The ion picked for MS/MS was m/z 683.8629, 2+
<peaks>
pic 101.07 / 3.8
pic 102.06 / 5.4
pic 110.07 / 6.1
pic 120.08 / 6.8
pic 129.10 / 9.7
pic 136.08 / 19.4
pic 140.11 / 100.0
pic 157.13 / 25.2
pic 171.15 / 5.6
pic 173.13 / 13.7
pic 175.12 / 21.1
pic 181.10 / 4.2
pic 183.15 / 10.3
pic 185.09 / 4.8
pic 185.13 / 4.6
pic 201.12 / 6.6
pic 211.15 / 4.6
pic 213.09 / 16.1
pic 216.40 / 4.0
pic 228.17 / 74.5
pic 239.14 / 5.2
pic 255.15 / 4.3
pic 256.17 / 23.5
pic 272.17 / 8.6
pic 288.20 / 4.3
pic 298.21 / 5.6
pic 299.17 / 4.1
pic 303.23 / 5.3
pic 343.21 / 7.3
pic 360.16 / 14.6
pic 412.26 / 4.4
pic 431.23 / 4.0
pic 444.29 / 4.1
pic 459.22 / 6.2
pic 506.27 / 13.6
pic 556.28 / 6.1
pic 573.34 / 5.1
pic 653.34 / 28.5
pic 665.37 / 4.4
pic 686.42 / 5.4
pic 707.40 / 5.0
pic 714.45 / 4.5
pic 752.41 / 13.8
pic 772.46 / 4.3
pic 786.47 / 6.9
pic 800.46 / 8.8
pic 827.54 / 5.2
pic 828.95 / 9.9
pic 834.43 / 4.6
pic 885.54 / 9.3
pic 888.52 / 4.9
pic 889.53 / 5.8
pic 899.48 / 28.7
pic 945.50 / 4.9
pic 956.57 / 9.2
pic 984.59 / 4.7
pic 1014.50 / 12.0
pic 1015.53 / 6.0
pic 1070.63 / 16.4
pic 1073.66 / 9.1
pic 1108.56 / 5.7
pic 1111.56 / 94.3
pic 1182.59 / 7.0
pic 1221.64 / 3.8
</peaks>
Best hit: (+56.03)-KAPDFVFYAPR
Reliability: tentative, 50%
Other candidates: K(+56.03)APDFVFYAPR, tentative, 40%
Matched peaks, assuming the first: imm(F) (120.08), imm(Y) (136.08), a1 (157.13), y1 (175.12), int PD-CO (185.09), b1 (185.13), int PD (213.09), a2 (228.17), b2-NH3 (239.14), y2-NH3 (255.15), b2 (256.17), y2 (272.17), y3 (343.21), int PDF (360.16), b7^2+ (431.23), int PDFV (459.22), y4 (506.27), y9^2+ (556.28), y5 (653.34), y6 (752.41), y7 (899.48), y8 (1014.50), y9 (1111.56), y10 (1182.59)

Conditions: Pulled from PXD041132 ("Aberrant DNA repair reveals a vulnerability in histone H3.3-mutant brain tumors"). Material from Homo sapiens was analysed. Sample conditions: strain: U2OS; material: cells (histone gel bands from total extract). Digestion was done with trypsin. Measured on Q Exactive HF (HCD).